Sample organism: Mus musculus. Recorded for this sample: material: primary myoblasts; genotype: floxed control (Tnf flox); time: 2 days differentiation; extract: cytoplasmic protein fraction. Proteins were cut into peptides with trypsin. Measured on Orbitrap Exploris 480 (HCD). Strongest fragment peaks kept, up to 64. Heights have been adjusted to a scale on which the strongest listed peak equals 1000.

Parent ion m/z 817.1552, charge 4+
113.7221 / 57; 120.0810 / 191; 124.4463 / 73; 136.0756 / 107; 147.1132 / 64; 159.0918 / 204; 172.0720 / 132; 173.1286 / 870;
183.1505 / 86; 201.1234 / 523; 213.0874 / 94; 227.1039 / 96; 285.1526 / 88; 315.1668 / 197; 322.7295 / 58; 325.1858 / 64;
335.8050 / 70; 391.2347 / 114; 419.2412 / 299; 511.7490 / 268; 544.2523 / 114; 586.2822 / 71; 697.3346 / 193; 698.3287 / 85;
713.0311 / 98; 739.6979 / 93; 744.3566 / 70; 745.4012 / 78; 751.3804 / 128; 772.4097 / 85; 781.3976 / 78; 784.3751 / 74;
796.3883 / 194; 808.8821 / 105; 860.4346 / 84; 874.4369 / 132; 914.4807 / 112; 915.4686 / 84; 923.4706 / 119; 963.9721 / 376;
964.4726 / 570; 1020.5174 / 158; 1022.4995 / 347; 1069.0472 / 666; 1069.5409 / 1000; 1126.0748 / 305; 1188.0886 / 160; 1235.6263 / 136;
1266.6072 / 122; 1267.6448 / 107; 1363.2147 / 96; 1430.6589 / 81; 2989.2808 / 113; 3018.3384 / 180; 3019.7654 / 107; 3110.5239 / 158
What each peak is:
  120.0810 Imm-F
  136.0756 Imm-Y
  159.0918 Imm-W
  172.0720 b2
  285.1526 b3
  419.2412 y3
  511.7490 y8^2
  544.2523 b5
  697.3346 y5
  744.3566 b7
  796.3883 y6
  914.4807 b17-18^2
  923.4706 b17^2
  1022.4995 y8
  1235.6263 b22^2
Assignment: GNIC[+57.0215]VISIFGIHHNPSVWPDPEVYDPFR (confidence 0.90)
Mods: carbamidomethylation on C4
Chemical formula: C151H217N39O41S
Precursor error: +3.1 ppm
Share of listed intensity explained: 25%
Cleavages seen: 9 of 27
Residues whose order the peaks leave open: G1-N2, C4-V5, I6-S7, I8-V17, W18-D20, P21-E22, Y24-D25, P26-R28